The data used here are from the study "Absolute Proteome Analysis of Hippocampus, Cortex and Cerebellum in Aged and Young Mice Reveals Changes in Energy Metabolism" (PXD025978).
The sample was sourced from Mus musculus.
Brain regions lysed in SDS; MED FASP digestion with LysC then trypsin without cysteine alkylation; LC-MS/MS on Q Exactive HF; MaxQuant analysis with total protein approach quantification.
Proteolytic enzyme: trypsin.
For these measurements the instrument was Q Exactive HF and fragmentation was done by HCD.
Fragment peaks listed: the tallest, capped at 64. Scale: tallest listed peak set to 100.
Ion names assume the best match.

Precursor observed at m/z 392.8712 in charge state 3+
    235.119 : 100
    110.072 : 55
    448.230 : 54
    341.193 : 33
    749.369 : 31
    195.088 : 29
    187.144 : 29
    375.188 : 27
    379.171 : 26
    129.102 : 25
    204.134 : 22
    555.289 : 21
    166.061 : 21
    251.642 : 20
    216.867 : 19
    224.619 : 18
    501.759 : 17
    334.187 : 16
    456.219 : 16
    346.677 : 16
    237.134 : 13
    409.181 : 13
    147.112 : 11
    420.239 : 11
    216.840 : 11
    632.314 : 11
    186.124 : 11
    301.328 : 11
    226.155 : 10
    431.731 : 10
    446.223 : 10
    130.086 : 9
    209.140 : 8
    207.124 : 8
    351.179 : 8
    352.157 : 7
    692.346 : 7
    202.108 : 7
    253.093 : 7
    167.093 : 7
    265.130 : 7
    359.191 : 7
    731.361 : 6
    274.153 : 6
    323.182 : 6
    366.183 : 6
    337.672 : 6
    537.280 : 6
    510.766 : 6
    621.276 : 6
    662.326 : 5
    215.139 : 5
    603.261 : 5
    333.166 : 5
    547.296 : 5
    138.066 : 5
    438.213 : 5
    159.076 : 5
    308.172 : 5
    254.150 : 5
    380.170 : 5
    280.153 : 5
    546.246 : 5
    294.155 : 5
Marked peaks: 147.112 y1, 359.191 y3, 446.223 y4, 632.314 b6, 129.102 y1-18, 130.086 y1-17
Candidate: AAREFGVSPDK (90%)
Modified residues: none
Calculated monoisotopic mass: 1175.5935 Da
Precursor error: -1.5 ppm
Intensity explained: 8%
Cleavages seen: 4 of 10
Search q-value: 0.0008
Species: Mus musculus
Measured neutral mass: 1175.592 Da